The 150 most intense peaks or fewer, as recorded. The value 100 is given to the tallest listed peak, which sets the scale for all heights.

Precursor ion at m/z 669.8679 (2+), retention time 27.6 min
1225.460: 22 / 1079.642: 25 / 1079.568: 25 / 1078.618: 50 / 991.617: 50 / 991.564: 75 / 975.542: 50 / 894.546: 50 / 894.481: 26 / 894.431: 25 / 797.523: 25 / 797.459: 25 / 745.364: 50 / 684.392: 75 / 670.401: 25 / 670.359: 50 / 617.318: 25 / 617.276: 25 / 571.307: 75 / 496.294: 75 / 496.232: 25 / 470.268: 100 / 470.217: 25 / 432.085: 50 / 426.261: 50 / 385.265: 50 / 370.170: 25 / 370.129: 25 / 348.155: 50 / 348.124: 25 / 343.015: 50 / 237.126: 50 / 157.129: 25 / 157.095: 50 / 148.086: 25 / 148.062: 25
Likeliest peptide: YPSPPLITPPEK
Chance of being right: 99%
Chemical formula: C64H99N13O18; Monoisotopic mass: 1337.7231 Da; Intensity explained: 28%; Cleavages seen: 5 of 11; Taxon: Cicer arietinum; Residues whose order the peaks leave open: Y1-P2, P4-L6, P9-K12
Marked peaks: 470.268 is y4; 496.294 is y9++; 571.307 is y5; 684.392 is y6; 348.155 is b3; 1078.618 is y10

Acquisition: Organism(s): Cicer arietinum. Enzyme used for proteolysis: trypsin. Spectra were acquired on TripleTOF 6600.